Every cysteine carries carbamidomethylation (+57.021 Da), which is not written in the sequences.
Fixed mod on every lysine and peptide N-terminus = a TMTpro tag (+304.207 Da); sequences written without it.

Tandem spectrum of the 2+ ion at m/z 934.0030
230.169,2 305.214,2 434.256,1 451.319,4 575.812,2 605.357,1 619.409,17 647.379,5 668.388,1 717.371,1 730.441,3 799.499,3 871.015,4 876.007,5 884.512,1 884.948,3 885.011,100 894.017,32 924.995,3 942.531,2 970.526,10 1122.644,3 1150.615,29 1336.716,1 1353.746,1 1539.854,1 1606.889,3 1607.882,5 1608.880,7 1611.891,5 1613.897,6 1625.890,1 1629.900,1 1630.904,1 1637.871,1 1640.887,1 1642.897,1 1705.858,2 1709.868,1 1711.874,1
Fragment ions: y1 +K = 451.319, y3 +PA = 619.409, y10++ = 717.371, b1 +E = 434.256, b3 +GR = 647.379, b6 +PPE = 970.526, y5-H3PO4 = 799.499, y8-H3PO4 = 1122.644, y10-H3PO4++ = 668.388, b8-H3PO4 = 1150.615, b8-H3PO4++ = 575.812, a6 = 942.531, precursor-H3PO4++ = 885.011, precursor-H2O++ = 924.995, intact tag = 305.214
Sequence: EGRPPEPT[+79.9663]PAK [firm]
Modifications: phosphorylation on T8
Elemental formula: C67[13C]14H134N17[15N]4O26P
Calculated mass: 1865.9898 Da
Error: +0.9 ppm
Share of listed intensity explained: 66%
Bond coverage: 5 of 10
Measured neutral mass: 1865.991 Da
Residues whose order the peaks leave open: G2-R3, P4-E6, P7-T8, P9-A10

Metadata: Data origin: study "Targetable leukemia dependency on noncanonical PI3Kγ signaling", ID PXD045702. Organism(s): Homo sapiens. The sample: extract: phosphopeptide enrichment (Fe-NTA). Proteins were cut into peptides with trypsin. Spectra were acquired by HCD fragmentation; the instrument was Orbitrap Fusion Lumos.